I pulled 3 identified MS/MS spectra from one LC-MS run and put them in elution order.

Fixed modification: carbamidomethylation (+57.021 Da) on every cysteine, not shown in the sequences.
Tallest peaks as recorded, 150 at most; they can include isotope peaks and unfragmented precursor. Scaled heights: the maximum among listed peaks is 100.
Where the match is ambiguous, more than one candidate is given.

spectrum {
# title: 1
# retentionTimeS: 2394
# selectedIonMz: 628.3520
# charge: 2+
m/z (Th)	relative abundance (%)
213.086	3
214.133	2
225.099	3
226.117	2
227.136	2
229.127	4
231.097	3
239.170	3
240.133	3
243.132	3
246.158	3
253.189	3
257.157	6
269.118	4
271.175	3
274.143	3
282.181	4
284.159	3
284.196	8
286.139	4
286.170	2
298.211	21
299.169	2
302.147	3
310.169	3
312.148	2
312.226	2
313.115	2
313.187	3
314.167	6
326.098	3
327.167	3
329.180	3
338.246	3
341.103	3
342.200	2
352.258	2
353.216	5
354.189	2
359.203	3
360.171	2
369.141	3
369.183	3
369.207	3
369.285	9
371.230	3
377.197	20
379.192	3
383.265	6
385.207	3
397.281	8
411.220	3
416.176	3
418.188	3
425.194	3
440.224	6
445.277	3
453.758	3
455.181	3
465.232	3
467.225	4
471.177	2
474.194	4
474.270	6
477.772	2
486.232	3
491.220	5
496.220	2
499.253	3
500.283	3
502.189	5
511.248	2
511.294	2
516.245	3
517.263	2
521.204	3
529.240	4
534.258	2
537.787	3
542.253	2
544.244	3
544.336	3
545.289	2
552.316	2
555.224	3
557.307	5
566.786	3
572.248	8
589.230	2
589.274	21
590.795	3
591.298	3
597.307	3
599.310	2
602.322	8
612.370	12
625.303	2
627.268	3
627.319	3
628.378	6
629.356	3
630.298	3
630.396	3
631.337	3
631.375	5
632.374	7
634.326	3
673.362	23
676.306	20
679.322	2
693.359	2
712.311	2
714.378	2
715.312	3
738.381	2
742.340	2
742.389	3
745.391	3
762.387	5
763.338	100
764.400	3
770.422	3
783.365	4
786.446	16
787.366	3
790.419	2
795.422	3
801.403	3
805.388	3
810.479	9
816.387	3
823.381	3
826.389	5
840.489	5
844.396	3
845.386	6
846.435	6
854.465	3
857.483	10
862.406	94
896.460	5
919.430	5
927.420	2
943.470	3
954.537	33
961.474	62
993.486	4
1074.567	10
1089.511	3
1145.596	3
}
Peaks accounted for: b3-H2O = 284.159 | y4 = 474.270 | y9++ = 477.772 | y5 = 602.322 | y6 = 673.362 | y7 = 786.446 | y8 = 857.483 | y9 = 954.537
Sequence: STLPALAQVAER
P(correct): 0.90
Not ruled out: n/a

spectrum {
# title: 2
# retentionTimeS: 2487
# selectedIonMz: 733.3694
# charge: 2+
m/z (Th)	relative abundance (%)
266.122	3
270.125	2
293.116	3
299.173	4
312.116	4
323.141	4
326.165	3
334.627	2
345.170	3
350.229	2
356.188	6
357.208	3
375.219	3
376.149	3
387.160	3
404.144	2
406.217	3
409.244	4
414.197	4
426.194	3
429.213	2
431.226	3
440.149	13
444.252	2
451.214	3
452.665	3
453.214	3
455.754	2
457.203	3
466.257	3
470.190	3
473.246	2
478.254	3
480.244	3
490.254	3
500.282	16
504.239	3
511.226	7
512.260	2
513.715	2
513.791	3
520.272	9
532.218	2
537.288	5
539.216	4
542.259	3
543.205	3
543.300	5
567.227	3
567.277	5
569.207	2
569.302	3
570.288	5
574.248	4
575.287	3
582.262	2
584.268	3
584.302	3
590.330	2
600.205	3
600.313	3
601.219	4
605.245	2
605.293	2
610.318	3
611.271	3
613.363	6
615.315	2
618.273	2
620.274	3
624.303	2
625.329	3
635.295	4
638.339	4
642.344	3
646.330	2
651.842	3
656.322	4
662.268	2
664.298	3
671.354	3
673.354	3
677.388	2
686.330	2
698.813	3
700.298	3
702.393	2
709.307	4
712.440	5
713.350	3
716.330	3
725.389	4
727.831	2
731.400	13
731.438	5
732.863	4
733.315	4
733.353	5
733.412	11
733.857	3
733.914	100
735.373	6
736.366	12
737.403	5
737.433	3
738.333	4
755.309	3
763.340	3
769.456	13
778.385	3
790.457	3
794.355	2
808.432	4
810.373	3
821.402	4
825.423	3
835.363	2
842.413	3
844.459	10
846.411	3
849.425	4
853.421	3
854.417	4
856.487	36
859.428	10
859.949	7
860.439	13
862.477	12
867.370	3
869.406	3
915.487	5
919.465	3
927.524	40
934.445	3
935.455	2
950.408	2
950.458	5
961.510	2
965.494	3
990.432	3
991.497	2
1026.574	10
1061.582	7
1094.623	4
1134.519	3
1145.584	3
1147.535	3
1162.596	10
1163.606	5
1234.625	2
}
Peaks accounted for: b2 = 293.116 | b3-CH4SO = 376.149 | b3 = 440.149 | y9-NH3++ = 455.754 | y4 = 500.282 | b4 = 539.216 | y5 = 613.363 | y12++ = 651.842 | y6 = 712.440 | y7 = 769.456 | b8-H2O = 835.363 | y8 = 856.487 | y9 = 927.524
Sequence: YEM[Oxidation]VASGVLPIDR
P(correct): 0.99
Not ruled out: n/a

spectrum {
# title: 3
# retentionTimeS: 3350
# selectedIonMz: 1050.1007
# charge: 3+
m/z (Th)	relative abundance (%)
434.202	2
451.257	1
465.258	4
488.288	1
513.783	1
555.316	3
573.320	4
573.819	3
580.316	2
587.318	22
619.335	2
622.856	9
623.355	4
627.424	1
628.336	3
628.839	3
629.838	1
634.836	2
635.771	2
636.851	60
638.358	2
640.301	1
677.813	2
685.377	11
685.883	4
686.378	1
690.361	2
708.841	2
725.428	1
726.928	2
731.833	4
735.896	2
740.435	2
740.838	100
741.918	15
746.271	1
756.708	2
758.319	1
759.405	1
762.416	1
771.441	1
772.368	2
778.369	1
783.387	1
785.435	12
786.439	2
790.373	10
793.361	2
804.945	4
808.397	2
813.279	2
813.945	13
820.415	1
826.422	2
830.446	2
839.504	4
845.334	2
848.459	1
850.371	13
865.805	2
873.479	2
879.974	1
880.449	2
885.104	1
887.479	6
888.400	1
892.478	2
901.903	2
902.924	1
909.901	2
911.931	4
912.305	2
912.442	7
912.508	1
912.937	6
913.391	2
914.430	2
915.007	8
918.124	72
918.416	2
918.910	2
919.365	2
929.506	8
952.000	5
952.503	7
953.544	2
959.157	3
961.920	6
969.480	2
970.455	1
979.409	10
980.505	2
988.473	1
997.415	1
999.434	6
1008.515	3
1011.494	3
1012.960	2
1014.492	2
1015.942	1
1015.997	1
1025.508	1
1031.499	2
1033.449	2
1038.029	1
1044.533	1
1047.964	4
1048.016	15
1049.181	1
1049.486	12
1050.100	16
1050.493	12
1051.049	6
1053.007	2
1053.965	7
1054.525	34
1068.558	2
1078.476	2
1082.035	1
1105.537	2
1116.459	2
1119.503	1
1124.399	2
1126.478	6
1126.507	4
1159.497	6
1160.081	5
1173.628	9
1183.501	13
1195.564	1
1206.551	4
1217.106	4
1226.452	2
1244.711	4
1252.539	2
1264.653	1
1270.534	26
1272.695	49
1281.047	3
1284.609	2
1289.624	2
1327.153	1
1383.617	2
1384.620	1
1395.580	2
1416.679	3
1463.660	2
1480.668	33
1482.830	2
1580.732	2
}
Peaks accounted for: y8-H2O = 790.373 | y17++ = 913.391 | y18++ = 961.920 | precursor+++ = 1050.100 | y11-H2O = 1119.503 | y21++ = 1159.497 | b10 = 1226.452 | y22++ = 1252.539 | y23++ = 1281.047 | y25++ = 1395.580
Sequence: DGWNDGWYMTPETHYSAAEEMESSAVGK
P(correct): 0.90
Not ruled out: n/a

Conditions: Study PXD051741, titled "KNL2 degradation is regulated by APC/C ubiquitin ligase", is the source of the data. The biological material was derived from Arabidopsis thaliana. The study asks how the kinetochore protein KNL2 is degraded in Arabidopsis and tests the role of the APC/C ubiquitin ligase. Tagged KNL2 was affinity-purified from Arabidopsis suspension cells, and the co-purified proteins were identified by gel-based LC-MS/MS to find interaction partners, including ubiquitin-pathway proteins. The proteins underwent trypsin digestion. Mass spectrometer: maXis.